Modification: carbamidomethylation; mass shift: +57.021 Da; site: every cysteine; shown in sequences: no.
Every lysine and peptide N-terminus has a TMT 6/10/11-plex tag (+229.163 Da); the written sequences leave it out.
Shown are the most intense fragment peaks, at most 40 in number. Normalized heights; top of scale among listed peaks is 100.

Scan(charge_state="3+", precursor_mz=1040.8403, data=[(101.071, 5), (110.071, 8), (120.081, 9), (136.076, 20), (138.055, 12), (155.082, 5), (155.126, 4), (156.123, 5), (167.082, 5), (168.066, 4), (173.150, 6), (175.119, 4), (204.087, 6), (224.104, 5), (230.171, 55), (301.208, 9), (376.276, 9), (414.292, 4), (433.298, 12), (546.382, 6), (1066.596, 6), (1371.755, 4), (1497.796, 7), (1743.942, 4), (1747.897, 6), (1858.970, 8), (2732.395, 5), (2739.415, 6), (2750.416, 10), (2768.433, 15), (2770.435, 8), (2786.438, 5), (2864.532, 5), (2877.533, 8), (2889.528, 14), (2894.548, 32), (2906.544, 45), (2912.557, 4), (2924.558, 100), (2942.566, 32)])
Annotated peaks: -
Candidate: no confident match

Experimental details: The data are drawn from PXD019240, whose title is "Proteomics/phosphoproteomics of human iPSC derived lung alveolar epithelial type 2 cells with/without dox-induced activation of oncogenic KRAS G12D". Derived from Homo sapiens. The sample: strain: iPSC line with NKX2-1 GFP and SFTPC tdTomato reporters; material: iPSC-derived alveolar epithelial type 2 cells; genotype: doxycycline-inducible KRAS G12D in AAVS1; extract: phosphopeptide enrichment; tmt mix: doxycycline vs vehicle. The peptides come from proteins digested with trypsin. For these measurements the instrument was Q Exactive HF-X. Multiply charged fragments may be listed at their singly charged m/z, since the data were charge-deconvoluted.